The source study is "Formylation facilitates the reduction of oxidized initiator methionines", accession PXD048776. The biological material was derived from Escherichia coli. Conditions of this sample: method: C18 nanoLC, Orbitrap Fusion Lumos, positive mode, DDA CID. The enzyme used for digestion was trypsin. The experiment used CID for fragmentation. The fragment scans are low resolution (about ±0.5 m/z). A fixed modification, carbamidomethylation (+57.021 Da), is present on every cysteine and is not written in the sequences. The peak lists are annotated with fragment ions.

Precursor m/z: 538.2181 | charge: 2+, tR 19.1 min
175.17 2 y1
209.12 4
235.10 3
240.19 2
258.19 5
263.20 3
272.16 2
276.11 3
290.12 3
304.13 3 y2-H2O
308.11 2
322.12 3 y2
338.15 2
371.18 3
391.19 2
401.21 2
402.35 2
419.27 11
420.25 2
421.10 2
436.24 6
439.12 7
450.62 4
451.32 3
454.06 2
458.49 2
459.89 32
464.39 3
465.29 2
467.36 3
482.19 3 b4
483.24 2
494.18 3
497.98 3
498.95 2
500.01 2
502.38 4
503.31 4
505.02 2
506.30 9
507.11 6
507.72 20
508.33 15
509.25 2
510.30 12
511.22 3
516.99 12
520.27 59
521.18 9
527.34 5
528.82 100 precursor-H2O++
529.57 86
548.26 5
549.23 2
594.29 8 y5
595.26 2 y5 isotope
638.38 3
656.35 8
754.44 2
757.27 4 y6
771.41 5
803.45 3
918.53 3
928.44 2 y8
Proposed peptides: {"FGNM[Dioxidation]SGQM[Oxidation]R": 0.75}